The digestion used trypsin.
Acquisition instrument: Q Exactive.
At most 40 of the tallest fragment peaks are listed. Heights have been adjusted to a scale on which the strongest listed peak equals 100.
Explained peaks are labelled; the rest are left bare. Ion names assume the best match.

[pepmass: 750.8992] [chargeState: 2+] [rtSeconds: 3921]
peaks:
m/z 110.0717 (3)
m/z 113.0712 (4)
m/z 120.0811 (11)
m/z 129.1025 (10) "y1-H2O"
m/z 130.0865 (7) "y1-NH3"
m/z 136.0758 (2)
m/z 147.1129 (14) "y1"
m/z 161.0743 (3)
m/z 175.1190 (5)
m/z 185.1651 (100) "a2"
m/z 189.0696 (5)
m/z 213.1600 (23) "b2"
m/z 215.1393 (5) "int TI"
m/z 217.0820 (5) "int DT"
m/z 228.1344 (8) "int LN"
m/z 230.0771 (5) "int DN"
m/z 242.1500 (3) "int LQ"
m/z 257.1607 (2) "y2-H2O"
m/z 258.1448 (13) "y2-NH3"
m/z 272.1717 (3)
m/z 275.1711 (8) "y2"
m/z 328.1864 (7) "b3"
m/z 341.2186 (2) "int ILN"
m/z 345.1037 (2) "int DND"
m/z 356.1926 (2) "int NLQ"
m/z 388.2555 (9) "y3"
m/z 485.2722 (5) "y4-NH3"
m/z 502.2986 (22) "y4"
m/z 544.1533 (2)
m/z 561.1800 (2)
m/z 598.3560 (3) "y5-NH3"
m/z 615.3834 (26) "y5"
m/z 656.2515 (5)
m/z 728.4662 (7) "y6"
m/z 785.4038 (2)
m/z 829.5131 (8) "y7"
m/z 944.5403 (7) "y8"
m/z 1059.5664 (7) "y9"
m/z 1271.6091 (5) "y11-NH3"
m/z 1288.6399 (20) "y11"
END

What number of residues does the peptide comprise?
Residues: 13.

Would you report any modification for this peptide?
None.

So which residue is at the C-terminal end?
Lysine, written K.

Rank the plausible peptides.
LVDNDDTILNLQK
Confidence: almost certain, 99%

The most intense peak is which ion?
The peak at m/z 185.1651 is the ion a2, which here means the first 2 residues (LV), charge 1+, minus CO.

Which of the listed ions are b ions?
b2 and b3.